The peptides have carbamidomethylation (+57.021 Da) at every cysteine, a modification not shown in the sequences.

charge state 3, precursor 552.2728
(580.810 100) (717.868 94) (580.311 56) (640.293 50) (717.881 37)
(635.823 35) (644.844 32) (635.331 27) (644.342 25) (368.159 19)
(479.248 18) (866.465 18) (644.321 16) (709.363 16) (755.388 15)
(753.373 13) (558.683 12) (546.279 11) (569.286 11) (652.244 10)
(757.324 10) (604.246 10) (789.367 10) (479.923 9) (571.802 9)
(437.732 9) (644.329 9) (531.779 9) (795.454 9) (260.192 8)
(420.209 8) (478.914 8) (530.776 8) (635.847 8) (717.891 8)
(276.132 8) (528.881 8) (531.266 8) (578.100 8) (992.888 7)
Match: GYFQVGHLLGGYTDK [firm, 99%]
Modifications: none | Chemical formula: C77H111N19O22 | Calculated mass: 1653.8151 Da | Mass error: -11.2 ppm | Share of listed intensity explained: 56% | Cleavages seen: 7 of 14 | From protein: Proteasome subunit beta (psmB, A0ABY6HV70) | Protein's organism: Candidatus Lokiarchaeum | Observed mass: 1653.797 Da | Residues whose order the peaks leave open: G1-Y2, G6-H7, G10-K15
Peak identities:
y13^2 717.868
y11^2 580.311
y6 640.293
y12-17^2 635.823
y12^2 isotope 644.844
y12-18^2 635.331
y12^2 644.342
b3 368.159
y8 866.465
y13-17^2 709.363
y7 753.373
precursor-18^3 546.279
b7 789.367
y11-17^2 571.802
y13^3 478.914
y10^2 530.776
internal FQ 276.132

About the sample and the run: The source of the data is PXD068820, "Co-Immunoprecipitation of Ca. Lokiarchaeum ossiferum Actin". Organism(s): Candidatus Lokiarchaeum ossiferum. The study asks which proteins interact with the archaeal actin homologue (Lokiactin) in the Asgard archaeon Candidatus Lokiarchaeum ossiferum, as part of work on actin-dependent protrusion dynamics and crawling motility. Formaldehyde-crosslinked enrichment cultures were lysed, and Lokiactin complexes were immunoprecipitated with an anti-Lokiactin antibody, with IgG beads as the negative control, in replicate pull-downs. Experimental condition: material: formaldehyde-crosslinked cell lysate; treatment: IgG beads (control); extract: immunoprecipitation, on-bead digest. The digesting enzyme was trypsin. For these measurements the instrument was timsTOF HT.